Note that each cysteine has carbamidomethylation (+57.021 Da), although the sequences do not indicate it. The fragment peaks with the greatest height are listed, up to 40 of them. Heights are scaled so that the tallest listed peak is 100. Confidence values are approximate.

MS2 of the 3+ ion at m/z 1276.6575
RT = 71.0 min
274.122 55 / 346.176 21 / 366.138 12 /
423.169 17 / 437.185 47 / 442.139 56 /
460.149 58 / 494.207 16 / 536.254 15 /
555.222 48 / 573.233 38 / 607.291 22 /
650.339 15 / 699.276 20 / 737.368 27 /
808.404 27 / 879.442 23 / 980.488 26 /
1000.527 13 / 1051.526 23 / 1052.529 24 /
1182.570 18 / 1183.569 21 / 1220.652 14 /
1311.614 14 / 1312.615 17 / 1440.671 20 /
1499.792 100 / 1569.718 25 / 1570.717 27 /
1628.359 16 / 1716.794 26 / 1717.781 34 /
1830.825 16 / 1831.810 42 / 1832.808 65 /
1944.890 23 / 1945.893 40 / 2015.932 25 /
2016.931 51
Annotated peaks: 1220.652 = y(22) 2+ | 1499.792 = y(27) 2+ | 1628.359 = y(30) 2+ | 460.149 = b(4) | 573.233 = b(5) | 442.139 = b(4)-H2O | 555.222 = b(5)-H2O | 699.276 = b(7)-H2O
Proposed sequence: CTN[-17.0265]TISGIPFNSISLVNVYRPGVHCADVEVIATLK [40%]

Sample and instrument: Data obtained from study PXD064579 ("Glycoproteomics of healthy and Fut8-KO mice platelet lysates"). The sample was prepared from Mus musculus. The sample: material: platelet lysate; extract: HILIC glycopeptide enrichment of tryptic peptides. The peptides result from digestion with trypsin. Setup: Orbitrap Exploris 480, HCD.